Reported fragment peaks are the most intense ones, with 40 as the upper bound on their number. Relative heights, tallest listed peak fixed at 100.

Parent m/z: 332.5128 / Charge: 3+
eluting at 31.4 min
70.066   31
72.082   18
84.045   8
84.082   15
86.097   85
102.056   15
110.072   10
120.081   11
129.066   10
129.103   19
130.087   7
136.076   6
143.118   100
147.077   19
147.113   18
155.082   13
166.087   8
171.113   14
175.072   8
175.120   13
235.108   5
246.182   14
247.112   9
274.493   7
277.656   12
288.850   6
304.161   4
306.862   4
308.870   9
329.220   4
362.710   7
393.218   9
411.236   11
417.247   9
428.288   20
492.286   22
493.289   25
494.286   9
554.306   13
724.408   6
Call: SSPGIHLER 99%
Modifications: none
Formula: C42H70N14O14
Calculated mass: 994.5196 Da
Precursor mass error: -3.0 ppm
Source protein: Mediator of DNA damage checkpoint protein 1 (MDC1, Q14676)
Location: 504-512
Protein's organism: Homo sapiens
Interpreted peaks:
ion	m/z
imm(P)	70.066
imm(E-H2O)	84.045
imm(L/I)	86.097
imm(E)	102.056
imm(H)	110.072
a2	147.077
b2	175.072
y1	175.120
y7(3+)	274.493
y4(2+)	277.656
y2	304.161
y6(2+)	362.710
y7(2+)	411.236
y3	417.247
y4	554.306
y6	724.408

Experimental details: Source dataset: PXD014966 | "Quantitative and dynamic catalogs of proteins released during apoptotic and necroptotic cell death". Source organism: Homo sapiens. Conditions of this sample: time: 7 h; method: label-free. Peptides were generated by digestion with trypsin. Fragmented by HCD.